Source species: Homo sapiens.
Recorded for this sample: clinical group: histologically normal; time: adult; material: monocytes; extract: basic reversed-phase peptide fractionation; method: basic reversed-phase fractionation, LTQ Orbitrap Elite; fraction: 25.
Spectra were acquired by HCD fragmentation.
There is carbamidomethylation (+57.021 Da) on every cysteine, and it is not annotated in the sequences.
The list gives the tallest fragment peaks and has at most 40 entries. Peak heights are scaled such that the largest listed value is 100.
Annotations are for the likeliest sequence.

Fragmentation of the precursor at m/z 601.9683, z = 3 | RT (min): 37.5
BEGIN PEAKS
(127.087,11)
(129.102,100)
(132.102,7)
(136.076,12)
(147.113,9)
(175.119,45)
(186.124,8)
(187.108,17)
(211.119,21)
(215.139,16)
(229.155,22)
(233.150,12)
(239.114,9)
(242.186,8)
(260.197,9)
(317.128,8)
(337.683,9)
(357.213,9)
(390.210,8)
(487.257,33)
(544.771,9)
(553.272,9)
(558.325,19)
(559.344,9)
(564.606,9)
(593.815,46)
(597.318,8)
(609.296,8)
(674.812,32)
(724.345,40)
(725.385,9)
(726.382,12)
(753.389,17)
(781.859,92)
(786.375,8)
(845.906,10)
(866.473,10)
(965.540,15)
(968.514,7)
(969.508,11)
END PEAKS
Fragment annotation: 175.119 y1, 242.186 b2, 337.683 y5(2+), 357.213 b3, 487.257 y8(2+), 544.771 y9(2+), 609.296 y10(2+), 674.812 y11(2+), 724.345 y12(2+), 781.859 y13(2+), 786.375 y6-NH3, 845.906 y14(2+)
Proposed sequence: IKDVMEDAVEDRLDR [0.99]
Modified residues: none | Formula: C74H126N22O28S | Monoisotopic mass: 1802.8833 Da | Precursor mass error: -0.1 ppm | Backbone bonds with an ion: 9 of 14 | From protein: Syntaxin-binding protein 2 (STXBP2, Q15833) | Residues: 479-493 | Order taken from the database: A8-E10, D11-D14